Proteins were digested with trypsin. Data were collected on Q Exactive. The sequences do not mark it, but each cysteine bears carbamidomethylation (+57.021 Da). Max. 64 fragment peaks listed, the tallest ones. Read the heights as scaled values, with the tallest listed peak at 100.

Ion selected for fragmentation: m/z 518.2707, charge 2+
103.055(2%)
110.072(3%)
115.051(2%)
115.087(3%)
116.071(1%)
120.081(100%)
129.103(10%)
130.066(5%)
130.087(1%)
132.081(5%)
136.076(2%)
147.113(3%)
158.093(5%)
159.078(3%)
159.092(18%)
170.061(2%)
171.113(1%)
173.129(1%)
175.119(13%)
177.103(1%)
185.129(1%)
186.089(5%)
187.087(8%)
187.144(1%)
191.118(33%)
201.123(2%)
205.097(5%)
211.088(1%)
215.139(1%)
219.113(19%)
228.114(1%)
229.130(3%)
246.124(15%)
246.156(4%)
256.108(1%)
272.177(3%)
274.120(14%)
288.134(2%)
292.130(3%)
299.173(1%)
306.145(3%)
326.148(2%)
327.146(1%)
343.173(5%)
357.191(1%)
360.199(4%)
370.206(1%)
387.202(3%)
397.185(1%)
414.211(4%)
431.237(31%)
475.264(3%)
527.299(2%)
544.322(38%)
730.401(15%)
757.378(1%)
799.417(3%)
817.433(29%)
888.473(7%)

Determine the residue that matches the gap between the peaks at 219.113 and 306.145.
Taking the difference yields 87.032, in agreement with serine (S), residue mass 87.032.

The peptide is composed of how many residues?
Residues: 9.

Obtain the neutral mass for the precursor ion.
Neutral mass = 2 × (m/z − 1.00728) = 1034.527 Da.

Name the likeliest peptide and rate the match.
FASWIANAR
Confidence: very strong, 99%

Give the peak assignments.
m/z 175.12: y1
m/z 246.16: y2
m/z 360.20: y3
m/z 431.24: y4
m/z 544.32: y5
m/z 730.40: y6
m/z 817.43: y7
m/z 888.47: y8
m/z 219.11: b2
m/z 306.15: b3
m/z 158.09: y1-NH3
m/z 229.13: y2-NH3
m/z 343.17: y3-NH3
m/z 414.21: y4-NH3
m/z 527.30: y5-NH3
m/z 357.19: y6-NH3²⁺
m/z 799.42: y7-H2O
m/z 288.13: b3-H2O
m/z 191.12: a2
m/z 159.08: internal-AS
m/z 185.13: internal-IA
m/z 186.09: internal-AN
m/z 246.12: internal-SW-CO
m/z 256.11: internal-SW-H2O
m/z 274.12: internal-SW
m/z 299.17: internal-IAN
m/z 370.21: internal-IANA
m/z 387.20: internal-SWI
m/z 120.08: imm(F)
m/z 159.09: imm(W)

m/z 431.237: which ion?
m/z 431.237: y4, the last 4 residues (ANAR), charge 1+.

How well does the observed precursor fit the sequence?
theoretical_mz=518.2722; error=-2.8 ppm.